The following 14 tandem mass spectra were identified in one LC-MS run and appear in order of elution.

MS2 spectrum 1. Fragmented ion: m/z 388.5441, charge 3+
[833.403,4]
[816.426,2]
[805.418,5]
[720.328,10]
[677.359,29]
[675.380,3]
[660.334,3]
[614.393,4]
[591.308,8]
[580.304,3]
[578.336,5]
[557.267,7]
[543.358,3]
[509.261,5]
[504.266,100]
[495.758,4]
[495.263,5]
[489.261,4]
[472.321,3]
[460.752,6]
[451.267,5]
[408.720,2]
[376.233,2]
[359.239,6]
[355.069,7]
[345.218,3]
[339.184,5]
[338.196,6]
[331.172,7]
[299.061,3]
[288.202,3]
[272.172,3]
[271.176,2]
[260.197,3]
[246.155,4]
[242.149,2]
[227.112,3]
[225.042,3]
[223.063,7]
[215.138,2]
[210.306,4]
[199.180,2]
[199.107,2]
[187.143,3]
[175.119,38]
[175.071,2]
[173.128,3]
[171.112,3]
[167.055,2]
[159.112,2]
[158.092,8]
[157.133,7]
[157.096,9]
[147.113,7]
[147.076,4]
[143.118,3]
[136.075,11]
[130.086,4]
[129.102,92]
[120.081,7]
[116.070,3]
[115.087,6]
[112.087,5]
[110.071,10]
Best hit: GVSSRPEYIR [99%]
Fragment assignments: 112.087 = immonium R-NH3, 129.102 = a2, 136.075 = immonium Y, 147.076 = int SS-CO, 157.096 = b2, 158.092 = y1-NH3, 175.071 = int SS, 175.119 = y1, 271.176 = y2-NH3, 288.202 = y2, 331.172 = int SSR, 339.184 = y5++, 408.720 = y6-NH3++, 451.267 = y3, 460.752 = y7++, 495.263 = b9++, 495.758 = y8-NH3++, 504.266 = y8++, 580.304 = y4, 660.334 = y5-NH3, 677.359 = y5, 816.426 = y6-NH3

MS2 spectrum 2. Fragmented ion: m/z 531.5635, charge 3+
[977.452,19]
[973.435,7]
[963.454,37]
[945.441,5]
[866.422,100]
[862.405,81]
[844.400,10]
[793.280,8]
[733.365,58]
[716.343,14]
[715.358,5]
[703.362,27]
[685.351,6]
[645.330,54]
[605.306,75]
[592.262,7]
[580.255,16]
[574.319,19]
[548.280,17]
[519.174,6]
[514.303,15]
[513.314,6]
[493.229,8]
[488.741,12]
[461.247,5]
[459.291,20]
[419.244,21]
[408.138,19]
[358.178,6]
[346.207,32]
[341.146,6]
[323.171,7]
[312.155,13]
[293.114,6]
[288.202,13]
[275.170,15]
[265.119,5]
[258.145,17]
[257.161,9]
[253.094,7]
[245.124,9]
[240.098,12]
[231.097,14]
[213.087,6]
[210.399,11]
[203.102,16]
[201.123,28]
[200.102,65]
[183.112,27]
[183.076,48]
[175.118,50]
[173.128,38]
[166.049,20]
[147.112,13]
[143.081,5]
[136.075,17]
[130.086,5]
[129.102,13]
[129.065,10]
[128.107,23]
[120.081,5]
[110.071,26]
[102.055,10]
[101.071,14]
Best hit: QSSMFDDHPSSQAR [90%]
Fragment assignments: 101.071 = a1, 110.071 = immonium H, 120.081 = immonium F, 175.118 = y1, 323.171 = y6++, 461.247 = y4, 548.280 = y5, 580.255 = y10++, 645.330 = y6, 793.280 = b7-H2O

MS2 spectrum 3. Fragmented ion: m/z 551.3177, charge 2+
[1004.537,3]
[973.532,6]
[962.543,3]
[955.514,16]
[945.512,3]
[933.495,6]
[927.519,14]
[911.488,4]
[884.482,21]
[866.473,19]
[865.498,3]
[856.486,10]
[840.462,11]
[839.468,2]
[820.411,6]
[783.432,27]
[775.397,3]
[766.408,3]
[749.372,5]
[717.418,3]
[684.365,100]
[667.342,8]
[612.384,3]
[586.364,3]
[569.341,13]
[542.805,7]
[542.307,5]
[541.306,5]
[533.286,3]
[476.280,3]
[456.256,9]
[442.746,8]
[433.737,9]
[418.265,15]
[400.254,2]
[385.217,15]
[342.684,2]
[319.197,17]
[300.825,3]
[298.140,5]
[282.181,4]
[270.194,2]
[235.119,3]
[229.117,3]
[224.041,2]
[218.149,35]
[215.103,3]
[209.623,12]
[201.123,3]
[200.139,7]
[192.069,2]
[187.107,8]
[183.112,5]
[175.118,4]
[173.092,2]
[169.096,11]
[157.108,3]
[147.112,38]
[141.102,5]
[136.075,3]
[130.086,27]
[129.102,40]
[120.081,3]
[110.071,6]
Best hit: RIDAIDVTAK [99%]
Fragment assignments: 129.102 = y1-H2O, 130.086 = y1-NH3, 147.112 = y1, 173.092 = int TA, 187.107 = int DV-CO, 200.139 = y2-H2O, 201.123 = y2-NH3, 215.103 = int DV, 218.149 = y2, 229.117 = int ID, 270.194 = b2, 319.197 = y3, 342.684 = b6++, 385.217 = b3, 400.254 = y4-H2O, 418.265 = y4, 433.737 = b8-H2O++, 442.746 = b8++, 456.256 = b4, 533.286 = y5, 542.307 = p-H2O++, 542.805 = p-NH3++, 569.341 = b5, 667.342 = b6-NH3, 684.365 = b6, 717.418 = y7, 766.408 = b7-NH3, 783.432 = b7, 856.486 = a8, 866.473 = b8-H2O, 884.482 = b8, 927.519 = y9-H2O, 945.512 = y9, 955.514 = b9

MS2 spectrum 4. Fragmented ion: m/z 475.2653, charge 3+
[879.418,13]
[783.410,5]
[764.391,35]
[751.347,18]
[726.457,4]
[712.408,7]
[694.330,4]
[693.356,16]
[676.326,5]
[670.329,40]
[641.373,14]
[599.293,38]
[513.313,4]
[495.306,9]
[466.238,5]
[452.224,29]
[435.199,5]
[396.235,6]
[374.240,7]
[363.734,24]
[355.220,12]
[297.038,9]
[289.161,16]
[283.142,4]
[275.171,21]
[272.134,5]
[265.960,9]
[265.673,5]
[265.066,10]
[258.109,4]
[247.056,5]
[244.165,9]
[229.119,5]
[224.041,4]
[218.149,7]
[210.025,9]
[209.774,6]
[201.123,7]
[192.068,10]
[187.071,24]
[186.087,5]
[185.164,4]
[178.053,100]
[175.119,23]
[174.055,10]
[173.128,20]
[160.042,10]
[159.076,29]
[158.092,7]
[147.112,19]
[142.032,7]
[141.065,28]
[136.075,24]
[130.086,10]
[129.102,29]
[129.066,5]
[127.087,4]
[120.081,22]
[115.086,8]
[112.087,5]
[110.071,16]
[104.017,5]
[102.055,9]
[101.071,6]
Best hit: RKVEQIAFYGGR [99%]
Fragment assignments: 101.071 = immonium Q, 102.055 = immonium E, 112.087 = immonium R-NH3, 120.081 = immonium F, 136.075 = immonium Y, 158.092 = y1-NH3, 175.119 = y1, 272.134 = y3-NH3, 289.161 = y3, 435.199 = y4-NH3, 452.224 = y4, 495.306 = b4-H2O, 513.313 = b4, 599.293 = y5, 641.373 = b5, 670.329 = y6, 783.410 = y7

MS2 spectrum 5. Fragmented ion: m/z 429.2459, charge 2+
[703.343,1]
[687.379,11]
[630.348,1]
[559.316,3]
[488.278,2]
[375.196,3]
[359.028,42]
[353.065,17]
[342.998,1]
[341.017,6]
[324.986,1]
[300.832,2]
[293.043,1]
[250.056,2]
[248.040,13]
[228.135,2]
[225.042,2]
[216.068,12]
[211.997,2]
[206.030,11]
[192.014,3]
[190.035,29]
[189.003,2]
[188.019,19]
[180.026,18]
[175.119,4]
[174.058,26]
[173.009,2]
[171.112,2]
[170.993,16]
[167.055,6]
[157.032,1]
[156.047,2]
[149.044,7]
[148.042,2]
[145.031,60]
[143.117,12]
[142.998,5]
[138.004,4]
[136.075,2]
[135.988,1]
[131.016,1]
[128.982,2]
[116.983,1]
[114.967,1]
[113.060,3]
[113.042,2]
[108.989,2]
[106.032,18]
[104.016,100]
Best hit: GIGAAIAER [90%]
Fragment assignments: 143.117 = a2, 171.112 = b2, 175.119 = y1, 228.135 = b3, 375.196 = y3, 488.278 = y4, 559.316 = y5, 630.348 = y6, 687.379 = y7

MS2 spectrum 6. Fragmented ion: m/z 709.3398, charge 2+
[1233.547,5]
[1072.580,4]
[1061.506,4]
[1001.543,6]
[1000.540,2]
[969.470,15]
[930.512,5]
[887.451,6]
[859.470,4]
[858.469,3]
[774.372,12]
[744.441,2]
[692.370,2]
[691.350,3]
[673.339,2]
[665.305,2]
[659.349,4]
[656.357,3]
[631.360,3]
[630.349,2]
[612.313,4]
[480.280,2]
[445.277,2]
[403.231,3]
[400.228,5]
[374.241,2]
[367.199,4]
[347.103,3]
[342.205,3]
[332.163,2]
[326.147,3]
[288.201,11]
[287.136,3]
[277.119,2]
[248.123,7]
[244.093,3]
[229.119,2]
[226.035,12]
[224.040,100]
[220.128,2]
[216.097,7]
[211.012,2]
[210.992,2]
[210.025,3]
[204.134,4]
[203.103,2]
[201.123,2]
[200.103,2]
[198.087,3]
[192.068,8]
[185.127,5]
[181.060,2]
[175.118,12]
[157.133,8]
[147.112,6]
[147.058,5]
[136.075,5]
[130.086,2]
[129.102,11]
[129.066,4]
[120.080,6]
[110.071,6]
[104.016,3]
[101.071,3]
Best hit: LAGDC[+71.0371]IDQQDIR [90%]
Fragment assignments: 101.071 = immonium Q, 157.133 = a2, 175.118 = y1, 185.127 = b2, 288.201 = y2, 403.231 = y3, 659.349 = y5, 774.372 = y6, 887.451 = y7, 1061.506 = y8, 1233.547 = y10
Probably mixed in: GASQAAADINAAGGIK [z=2] - 129.066 = b2, 147.112 = y1, 216.097 = b3, 374.241 = y4, 445.277 = y5, 858.469 = y9, 1000.540 = y11

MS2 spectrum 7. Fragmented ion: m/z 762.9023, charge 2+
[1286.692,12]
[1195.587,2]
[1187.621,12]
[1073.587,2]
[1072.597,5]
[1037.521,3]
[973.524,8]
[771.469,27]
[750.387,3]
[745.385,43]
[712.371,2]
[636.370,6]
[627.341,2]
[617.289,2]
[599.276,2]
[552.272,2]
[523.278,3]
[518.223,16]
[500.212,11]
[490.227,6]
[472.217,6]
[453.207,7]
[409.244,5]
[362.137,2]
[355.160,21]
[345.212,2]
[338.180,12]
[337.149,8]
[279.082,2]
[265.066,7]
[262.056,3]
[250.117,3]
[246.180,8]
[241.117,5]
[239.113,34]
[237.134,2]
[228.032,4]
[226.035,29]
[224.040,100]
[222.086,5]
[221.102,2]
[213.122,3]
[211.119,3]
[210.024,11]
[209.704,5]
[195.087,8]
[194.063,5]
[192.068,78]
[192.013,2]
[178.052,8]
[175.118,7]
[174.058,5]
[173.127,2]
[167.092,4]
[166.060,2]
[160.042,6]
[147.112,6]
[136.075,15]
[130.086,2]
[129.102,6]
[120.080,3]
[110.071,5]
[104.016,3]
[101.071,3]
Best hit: THVDVSDPTLTALR [99%]
Fragment assignments: 110.071 = immonium H, 175.118 = y1, 211.119 = a2, 221.102 = b2-H2O, 239.113 = b2, 338.180 = b3, 453.207 = b4, 552.272 = b5, 712.371 = y13++, 771.469 = y7, 973.524 = y9, 1072.597 = y10, 1187.621 = y11, 1286.692 = y12

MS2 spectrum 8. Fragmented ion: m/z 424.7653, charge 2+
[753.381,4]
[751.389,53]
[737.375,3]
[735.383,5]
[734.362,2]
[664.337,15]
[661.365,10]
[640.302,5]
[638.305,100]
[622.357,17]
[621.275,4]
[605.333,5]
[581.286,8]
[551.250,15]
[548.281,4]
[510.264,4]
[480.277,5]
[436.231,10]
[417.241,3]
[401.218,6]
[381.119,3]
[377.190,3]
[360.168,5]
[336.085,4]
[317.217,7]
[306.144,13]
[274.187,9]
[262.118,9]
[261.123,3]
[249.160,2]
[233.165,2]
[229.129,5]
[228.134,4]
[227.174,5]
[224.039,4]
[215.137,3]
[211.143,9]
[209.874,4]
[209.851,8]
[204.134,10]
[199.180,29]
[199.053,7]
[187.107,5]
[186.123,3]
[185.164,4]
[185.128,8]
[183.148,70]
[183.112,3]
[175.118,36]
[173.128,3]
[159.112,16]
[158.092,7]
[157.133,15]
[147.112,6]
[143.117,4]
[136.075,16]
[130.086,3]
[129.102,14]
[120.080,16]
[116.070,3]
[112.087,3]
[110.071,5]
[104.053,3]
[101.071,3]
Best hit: LIAAYLGK [98%]
Fragment assignments: 129.102 = y1-H2O, 130.086 = y1-NH3, 136.075 = immonium Y, 147.112 = y1, 186.123 = y2-H2O, 187.107 = y2-NH3, 199.180 = a2, 204.134 = y2, 227.174 = b2, 317.217 = y3, 480.277 = y4, 605.333 = y6-NH3, 622.357 = y6

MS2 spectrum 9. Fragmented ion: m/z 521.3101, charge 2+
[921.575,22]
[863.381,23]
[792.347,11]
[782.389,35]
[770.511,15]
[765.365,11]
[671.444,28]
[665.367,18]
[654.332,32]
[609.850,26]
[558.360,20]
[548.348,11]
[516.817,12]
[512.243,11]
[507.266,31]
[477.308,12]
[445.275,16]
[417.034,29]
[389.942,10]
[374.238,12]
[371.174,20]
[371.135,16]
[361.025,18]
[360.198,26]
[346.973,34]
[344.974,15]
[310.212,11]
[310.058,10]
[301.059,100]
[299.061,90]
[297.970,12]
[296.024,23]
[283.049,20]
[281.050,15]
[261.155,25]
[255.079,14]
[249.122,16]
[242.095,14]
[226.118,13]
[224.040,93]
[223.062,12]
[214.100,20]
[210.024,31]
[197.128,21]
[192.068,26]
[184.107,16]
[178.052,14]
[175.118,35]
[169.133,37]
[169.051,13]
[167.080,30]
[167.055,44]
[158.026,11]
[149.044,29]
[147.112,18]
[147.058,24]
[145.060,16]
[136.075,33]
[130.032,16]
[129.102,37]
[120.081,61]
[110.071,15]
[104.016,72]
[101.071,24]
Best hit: C[+71.0371]PVLLAINK [90%]
Fragment assignments: 129.102 = y1-H2O, 147.058 = a1, 147.112 = y1, 261.155 = y2, 371.174 = b3, 374.238 = y3, 445.275 = y4, 558.360 = y5, 671.444 = y6, 770.511 = y7

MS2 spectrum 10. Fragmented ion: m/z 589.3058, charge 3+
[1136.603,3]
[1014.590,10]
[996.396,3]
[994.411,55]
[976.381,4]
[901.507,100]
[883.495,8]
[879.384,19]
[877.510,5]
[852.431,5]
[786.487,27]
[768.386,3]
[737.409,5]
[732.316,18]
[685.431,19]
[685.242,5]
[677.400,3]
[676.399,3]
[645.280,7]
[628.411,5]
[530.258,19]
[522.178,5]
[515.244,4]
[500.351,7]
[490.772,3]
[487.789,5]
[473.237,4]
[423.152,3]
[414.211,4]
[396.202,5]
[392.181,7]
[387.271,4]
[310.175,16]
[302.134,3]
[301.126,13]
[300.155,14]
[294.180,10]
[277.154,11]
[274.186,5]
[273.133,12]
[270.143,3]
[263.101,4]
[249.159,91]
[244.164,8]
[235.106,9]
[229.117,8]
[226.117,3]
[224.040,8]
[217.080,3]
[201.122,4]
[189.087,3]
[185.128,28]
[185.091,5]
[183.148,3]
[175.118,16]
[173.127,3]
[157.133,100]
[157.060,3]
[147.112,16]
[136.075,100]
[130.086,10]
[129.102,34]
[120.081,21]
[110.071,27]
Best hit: HYLSLGDKDTASALFK [90%]
Fragment assignments: 110.071 = immonium H, 120.081 = immonium F, 129.102 = y1-H2O, 130.086 = y1-NH3, 136.075 = immonium Y, 147.112 = y1, 273.133 = a2, 277.154 = y2-NH3, 294.180 = y2, 301.126 = b2, 310.175 = y6-NH3++, 396.202 = b3-H2O, 414.211 = b3, 490.772 = y9++, 515.244 = b9++, 737.409 = y7, 852.431 = y8
Probably mixed in: AIDFSDGYYK [z=2] - 185.128 = b2, 300.155 = b3, 473.237 = y3, 530.258 = y4, 645.280 = y5, 732.316 = y6, 879.384 = y7, 994.411 = y8

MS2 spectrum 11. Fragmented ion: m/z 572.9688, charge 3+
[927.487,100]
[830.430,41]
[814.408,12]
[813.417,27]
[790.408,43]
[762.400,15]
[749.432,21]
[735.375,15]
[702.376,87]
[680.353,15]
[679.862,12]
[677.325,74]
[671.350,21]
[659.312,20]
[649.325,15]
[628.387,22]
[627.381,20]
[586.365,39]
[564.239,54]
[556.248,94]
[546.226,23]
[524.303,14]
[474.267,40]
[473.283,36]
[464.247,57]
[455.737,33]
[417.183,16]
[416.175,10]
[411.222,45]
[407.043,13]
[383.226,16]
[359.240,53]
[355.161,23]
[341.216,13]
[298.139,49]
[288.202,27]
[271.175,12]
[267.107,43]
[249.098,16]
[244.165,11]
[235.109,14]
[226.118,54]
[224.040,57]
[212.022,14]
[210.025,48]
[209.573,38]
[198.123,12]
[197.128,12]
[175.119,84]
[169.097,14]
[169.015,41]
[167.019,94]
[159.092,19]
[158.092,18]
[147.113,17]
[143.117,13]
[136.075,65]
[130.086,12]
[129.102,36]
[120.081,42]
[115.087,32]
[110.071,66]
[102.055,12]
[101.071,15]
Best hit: EHPAEILPQEVDALR [99%]
Fragment assignments: 101.071 = immonium Q, 102.055 = a1, 110.071 = immonium H, 158.092 = y1-NH3, 169.097 = int PA, 175.119 = y1, 198.123 = int PQ-CO, 226.118 = int PQ, 249.098 = b2-H2O, 267.107 = b2, 271.175 = y2-NH3, 288.202 = y2, 298.139 = int PAE, 355.161 = int PQE, 359.240 = y3, 411.222 = int PAEI, 417.183 = b4-H2O, 455.737 = y8-NH3++, 464.247 = y8++, 474.267 = y4, 524.303 = int PAEIL, 546.226 = b5-H2O, 564.239 = b5, 649.325 = a6, 659.312 = b6-H2O, 677.325 = b6, 702.376 = y6, 790.408 = b7, 830.430 = y7, 927.487 = y8

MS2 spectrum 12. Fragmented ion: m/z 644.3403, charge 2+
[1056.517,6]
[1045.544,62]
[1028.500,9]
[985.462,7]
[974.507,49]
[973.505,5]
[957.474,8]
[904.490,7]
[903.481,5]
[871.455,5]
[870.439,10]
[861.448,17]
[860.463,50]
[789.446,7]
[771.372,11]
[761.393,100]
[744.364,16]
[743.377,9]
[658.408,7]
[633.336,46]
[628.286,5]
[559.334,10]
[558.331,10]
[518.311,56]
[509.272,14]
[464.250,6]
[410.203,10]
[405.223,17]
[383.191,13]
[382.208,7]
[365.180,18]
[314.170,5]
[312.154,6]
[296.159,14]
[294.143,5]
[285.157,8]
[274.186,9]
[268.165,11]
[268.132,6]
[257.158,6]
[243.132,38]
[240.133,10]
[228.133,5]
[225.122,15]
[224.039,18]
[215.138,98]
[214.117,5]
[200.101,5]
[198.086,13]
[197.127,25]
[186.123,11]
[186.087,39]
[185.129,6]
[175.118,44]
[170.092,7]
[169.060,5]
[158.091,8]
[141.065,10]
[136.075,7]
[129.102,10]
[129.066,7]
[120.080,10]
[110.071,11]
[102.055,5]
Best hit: ELANVQDLMVR [99%]
Fragment assignments: 102.055 = a1, 158.091 = y1-NH3, 175.118 = y1, 185.129 = int LA, 186.087 = int AN, 186.123 = int NV-CO, 214.117 = int NV, 215.138 = a2, 225.122 = b2-H2O, 228.133 = int VQ, 243.132 = b2, 257.158 = y2-NH3, 274.186 = y2, 285.157 = int ANV, 296.159 = b3-H2O, 314.170 = b3, 405.223 = y3, 410.203 = b4-H2O, 509.272 = b5-H2O, 518.311 = y4, 633.336 = y5, 743.377 = y6-H2O, 744.364 = y6-NH3, 761.393 = y6, 860.463 = y7, 957.474 = y8-NH3, 974.507 = y8, 1045.544 = y9

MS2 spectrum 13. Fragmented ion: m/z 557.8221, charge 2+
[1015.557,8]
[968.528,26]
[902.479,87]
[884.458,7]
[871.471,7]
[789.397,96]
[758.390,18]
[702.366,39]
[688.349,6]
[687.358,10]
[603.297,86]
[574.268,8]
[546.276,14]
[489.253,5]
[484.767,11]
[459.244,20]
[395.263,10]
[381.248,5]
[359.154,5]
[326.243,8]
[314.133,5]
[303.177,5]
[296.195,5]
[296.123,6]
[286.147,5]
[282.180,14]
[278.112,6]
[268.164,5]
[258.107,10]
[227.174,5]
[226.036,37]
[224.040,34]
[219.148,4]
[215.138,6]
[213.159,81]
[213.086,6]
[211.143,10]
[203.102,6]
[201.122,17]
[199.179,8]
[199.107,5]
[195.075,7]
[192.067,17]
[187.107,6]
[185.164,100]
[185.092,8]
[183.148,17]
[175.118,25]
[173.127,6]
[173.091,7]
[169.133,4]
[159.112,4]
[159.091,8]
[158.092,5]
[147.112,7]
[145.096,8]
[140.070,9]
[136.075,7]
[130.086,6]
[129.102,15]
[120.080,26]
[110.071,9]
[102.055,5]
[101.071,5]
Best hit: VLLSVGGWGAR [99%]
Fragment assignments: 158.092 = y1-NH3, 159.091 = immonium W, 159.112 = int SV-CO, 173.127 = int LS-CO, 175.118 = y1, 185.164 = a2, 187.107 = int SV, 199.179 = int LL-CO, 201.122 = int LS, 213.159 = b2, 227.174 = int LL, 286.147 = y3-NH3, 303.177 = y3, 326.243 = b3, 395.263 = b4-H2O, 489.253 = y4, 546.276 = y5, 603.297 = y6, 702.366 = y7, 789.397 = y8, 902.479 = y9, 1015.557 = y10

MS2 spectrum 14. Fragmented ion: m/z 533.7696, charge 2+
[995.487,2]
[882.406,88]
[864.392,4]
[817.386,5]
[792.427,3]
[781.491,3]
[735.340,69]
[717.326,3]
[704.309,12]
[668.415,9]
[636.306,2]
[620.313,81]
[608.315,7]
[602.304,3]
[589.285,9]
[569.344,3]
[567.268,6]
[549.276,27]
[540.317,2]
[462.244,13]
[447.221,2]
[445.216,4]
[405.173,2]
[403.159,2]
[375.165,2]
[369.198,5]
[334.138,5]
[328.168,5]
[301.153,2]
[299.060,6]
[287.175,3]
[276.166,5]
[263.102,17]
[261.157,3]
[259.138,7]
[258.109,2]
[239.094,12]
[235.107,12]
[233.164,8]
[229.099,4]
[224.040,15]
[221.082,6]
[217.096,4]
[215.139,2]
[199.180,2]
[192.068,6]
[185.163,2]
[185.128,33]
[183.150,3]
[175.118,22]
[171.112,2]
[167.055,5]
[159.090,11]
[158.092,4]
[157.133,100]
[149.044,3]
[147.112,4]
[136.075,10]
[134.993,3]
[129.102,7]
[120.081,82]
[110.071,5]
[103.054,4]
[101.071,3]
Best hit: ALFDASWTR [99%]
Fragment assignments: 120.081 = immonium F, 157.133 = a2, 158.092 = y1-NH3, 159.090 = immonium W, 175.118 = y1, 185.128 = b2, 233.164 = int LF-CO, 235.107 = int FD-CO, 259.138 = y2-NH3, 261.157 = int LF, 263.102 = int FD, 276.166 = y2, 334.138 = int FDA, 375.165 = int SWT, 445.216 = y3-NH3, 447.221 = b4, 462.244 = y3, 549.276 = y4, 602.304 = y5-H2O, 620.313 = y5, 717.326 = y6-H2O, 735.340 = y6, 864.392 = y7-H2O, 882.406 = y7, 995.487 = y8

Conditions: Digestion was done with trypsin. The instrument was Q Exactive HF.